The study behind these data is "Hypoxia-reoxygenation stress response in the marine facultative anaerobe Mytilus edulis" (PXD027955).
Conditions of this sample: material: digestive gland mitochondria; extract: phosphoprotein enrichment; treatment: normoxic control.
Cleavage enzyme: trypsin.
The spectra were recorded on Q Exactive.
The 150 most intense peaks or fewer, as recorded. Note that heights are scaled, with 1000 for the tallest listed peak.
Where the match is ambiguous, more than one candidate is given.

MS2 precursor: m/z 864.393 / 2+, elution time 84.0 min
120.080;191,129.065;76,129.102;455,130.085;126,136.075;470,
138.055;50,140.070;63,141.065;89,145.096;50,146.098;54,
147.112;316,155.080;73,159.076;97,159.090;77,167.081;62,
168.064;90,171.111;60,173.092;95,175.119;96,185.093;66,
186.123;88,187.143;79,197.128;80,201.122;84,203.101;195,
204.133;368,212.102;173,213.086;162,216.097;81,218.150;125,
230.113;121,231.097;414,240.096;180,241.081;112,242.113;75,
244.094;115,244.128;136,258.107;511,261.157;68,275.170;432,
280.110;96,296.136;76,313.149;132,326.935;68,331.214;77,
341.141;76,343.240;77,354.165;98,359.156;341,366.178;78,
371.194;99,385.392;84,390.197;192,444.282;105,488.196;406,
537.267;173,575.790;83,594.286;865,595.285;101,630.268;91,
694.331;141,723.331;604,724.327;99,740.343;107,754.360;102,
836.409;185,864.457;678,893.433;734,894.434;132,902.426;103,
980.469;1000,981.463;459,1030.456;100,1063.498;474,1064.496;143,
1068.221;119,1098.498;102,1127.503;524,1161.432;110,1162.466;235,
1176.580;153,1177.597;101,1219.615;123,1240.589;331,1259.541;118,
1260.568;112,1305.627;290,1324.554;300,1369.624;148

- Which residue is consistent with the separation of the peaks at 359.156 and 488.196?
  Observed 129.040, residue mass 129.043, matched to glutamate (E).

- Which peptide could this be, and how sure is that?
  TEQELM[Oxidation]SGIEGFDAGK - confident, 99%

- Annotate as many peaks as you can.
  m/z 120.080: F immonium
m/z 129.065: internal AG
m/z 129.102: y1-H2O
m/z 130.085: y1-NH3
m/z 147.112: y1
m/z 171.111: internal GI
m/z 186.123: y2-H2O
m/z 203.101: a2
m/z 204.133: y2
m/z 213.086: b2-H2O
m/z 230.113: internal EQ-CO
m/z 231.097: b2
m/z 240.096: internal EQ-H2O
m/z 244.094: internal DAG
m/z 258.107: internal EQ
m/z 275.170: y3
m/z 341.141: b3-H2O
m/z 359.156: b3
m/z 371.194: internal QEL
m/z 390.197: y4
m/z 488.196: b4
m/z 537.267: y5
m/z 594.286: y6
m/z 595.285: y6 isotope
m/z 723.331: y7
m/z 740.343: y14-H2O++
m/z 836.409: y8
m/z 893.433: y9
m/z 894.434: y9 isotope
m/z 980.469: y10
m/z 1063.498: y11-CH4SO
m/z 1064.496: y11-CH4SO isotope
m/z 1127.503: y11
m/z 1176.580: y12-CH4SO
m/z 1240.589: y12
m/z 1305.627: y13-CH4SO
m/z 1369.624: y13

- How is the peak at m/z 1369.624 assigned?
  The ion observed at m/z 1369.624 is y13. It represents the last 13 residues (ELMSGIEGFDAGK), charge 1+.

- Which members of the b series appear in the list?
  b2, b3 and b4.